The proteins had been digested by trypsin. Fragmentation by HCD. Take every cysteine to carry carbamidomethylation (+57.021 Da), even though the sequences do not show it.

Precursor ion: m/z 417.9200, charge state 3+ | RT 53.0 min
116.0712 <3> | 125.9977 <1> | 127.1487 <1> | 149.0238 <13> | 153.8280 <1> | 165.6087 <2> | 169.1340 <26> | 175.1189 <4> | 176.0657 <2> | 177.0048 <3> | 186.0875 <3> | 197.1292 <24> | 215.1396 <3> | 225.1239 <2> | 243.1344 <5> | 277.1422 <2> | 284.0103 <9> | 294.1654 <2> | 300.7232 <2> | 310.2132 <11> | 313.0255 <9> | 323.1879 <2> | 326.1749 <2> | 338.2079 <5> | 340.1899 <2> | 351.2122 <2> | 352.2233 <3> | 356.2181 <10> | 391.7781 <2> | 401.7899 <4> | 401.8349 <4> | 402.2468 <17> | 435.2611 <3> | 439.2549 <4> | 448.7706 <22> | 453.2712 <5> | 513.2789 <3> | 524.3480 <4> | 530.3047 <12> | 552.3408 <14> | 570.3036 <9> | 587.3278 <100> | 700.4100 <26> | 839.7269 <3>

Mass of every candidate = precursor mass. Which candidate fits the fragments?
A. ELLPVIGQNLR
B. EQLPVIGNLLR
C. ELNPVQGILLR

Best fit: A
Matched b and y ion counts: 11 for A, 1 for B and 2 for C.

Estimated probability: 0.99
Peak assignments: [(175.1189, "y1"), (402.2468, "y3"), (530.3047, "y4"), (587.3278, "y5"), (294.1654, "y5++"), (700.4100, "y6"), (448.7706, "y8++"), (243.1344, "b2"), (356.2181, "b3"), (453.2712, "b4"), (552.3408, "b5"), (513.2789, "y4-NH3"), (570.3036, "y5-NH3"), (225.1239, "b2-H2O"), (338.2079, "b3-H2O"), (435.2611, "b4-H2O"), (215.1396, "a2"), (524.3480, "a5"), (169.1340, "internal PV-CO"), (186.0875, "internal GQ"), (197.1292, "internal PV"), (310.2132, "internal LPV")]